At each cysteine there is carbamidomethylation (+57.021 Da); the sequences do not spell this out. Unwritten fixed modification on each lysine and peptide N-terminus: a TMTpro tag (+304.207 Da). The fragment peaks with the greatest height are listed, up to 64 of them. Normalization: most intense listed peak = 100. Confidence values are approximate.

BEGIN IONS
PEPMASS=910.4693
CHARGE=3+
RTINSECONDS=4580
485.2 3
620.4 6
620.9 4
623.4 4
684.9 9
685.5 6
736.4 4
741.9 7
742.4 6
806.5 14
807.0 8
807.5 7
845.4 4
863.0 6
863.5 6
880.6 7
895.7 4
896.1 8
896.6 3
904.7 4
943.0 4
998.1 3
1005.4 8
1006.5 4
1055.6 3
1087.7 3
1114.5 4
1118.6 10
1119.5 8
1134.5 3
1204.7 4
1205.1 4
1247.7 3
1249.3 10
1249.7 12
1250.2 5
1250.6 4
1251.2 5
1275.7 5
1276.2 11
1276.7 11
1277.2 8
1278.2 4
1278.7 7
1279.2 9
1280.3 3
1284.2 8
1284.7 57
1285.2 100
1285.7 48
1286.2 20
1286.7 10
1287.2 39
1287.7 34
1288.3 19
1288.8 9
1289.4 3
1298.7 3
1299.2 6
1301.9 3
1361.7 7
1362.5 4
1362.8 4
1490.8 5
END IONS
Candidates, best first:
1) GTCIAKENELCSTTAYFR (0.90)
Modified residues: only the fixed ones; Elemental formula: C105[13C]14H191N27[15N]4O37S2; Calculated monoisotopic mass: 2728.3810 Da; Precursor mass error: +1.9 ppm; Explained intensity: 17%; From protein: Prostate and testis expressed 4 (PATE4, G7NCX6); Measured neutral mass: 2728.386 Da; Order taken from the database: G1-C3, A5-K6, S12-T14, F17-R18
Interpreted peaks: 485.2 -> y(3) +YFR, 845.4 -> y(7), 1005.4 -> y(8) +C, 1118.6 -> y(9) +L, 1247.7 -> y(10) +E, 1361.7 -> y(11) +N, 1490.8 -> y(12) +E, 623.4 -> b(3) +GTC, 736.4 -> b(4) +I, 620.4 -> b(6) 2+ +AK, 684.9 -> b(7) 2+ +E, 741.9 -> b(8) 2+ +N, 806.5 -> b(9) 2+ +E, 863.0 -> b(10) 2+ +L, 943.0 -> b(11) 2+ +C, 1087.7 -> b(14) 2+ +STT, 1204.7 -> b(16) 2+ +AY, 1006.5 -> y(8) M+1, 1119.5 -> y(9) M+1

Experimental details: Sample species: Macaca mulatta. Recorded for this sample: run type: fraction series; material: seminal fluid; mixed conditions: pre-THC, moderate THC, heavy THC and post-discontinuation samples plus pooled reference. Digestion: trypsin. Data were collected on Orbitrap Fusion. Fragment m/z values are accurate only to about 0.5.